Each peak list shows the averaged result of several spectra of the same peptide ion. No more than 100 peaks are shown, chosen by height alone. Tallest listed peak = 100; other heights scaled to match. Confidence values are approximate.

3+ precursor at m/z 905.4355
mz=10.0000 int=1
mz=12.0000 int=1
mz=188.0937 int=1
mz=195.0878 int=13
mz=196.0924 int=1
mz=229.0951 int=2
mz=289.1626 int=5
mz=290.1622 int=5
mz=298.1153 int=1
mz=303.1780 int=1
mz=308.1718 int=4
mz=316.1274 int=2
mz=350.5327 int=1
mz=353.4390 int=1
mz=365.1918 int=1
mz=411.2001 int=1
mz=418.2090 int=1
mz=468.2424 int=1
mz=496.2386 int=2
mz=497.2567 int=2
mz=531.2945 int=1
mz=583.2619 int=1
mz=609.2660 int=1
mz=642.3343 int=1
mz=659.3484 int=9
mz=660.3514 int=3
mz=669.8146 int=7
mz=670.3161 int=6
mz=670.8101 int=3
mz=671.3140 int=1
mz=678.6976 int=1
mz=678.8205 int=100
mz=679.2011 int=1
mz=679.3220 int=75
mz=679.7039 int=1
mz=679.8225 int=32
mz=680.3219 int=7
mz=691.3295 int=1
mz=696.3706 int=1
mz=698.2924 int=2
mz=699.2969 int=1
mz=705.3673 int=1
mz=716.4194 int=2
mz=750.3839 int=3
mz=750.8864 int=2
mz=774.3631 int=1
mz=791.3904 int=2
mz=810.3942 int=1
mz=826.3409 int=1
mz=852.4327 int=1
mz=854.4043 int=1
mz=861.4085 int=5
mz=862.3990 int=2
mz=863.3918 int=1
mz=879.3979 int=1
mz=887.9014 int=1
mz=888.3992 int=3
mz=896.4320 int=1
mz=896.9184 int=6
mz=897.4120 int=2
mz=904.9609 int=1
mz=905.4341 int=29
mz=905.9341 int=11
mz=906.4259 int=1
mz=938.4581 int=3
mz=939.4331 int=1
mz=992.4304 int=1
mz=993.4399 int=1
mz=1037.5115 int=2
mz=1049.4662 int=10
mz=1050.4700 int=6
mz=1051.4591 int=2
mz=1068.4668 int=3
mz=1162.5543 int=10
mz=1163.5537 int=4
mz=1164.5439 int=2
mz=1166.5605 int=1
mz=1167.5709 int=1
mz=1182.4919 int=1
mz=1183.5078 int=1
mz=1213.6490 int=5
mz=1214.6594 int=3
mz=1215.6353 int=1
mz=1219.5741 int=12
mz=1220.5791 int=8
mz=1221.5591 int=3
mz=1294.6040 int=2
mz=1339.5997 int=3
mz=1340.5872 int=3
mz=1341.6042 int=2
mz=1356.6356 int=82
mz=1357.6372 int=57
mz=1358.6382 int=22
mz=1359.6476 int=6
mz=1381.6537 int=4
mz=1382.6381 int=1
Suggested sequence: EMMLEANRIGGRHGLGMSDQIENR
P(correct): 90%
Lower-ranked matches: none found
Chemical formula: C109H184N38O37S3 | Monoisotopic mass: 2713.2847 Da | Share of listed intensity explained: 80% | Bond coverage: 9 of 23 | Protein: Argininosuccinate synthase (argG, P0A6E4)
Marked peaks:
mz,ion
289.1626,y2+
418.2090,y3+
531.2945,y4+
659.3484,y5+
861.4085,y7+
1049.4662,y9+
1162.5543,y10+
1219.5741,y11+
1356.6356,y12+
678.8205,y12++
1339.5997,y12-NH3+
669.8146,y12-H2O++
905.4341,precursor+++
1357.6372,precursor++
195.0878,int HG
308.1718,int HGL
365.1918,int HGLG
196.0924,int HG iso1
660.3514,y5+ iso1
670.3161,y12-H2O++ iso1
670.8101,y12-H2O++ iso2
671.3140,y12-H2O++ iso3
679.3220,y12++ iso1
679.8225,y12++ iso2
680.3219,y12++ iso3
862.3990,y7+ iso1
863.3918,y7+ iso2
1050.4700,y9+ iso1
1051.4591,y9+ iso2
1163.5537,y10+ iso1
1164.5439,y10+ iso2
1220.5791,y11+ iso1
1340.5872,y12-NH3+ iso1
1341.6042,y12-NH3+ iso2

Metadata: Taxon: Escherichia coli. Ion dissociation was performed by HCD.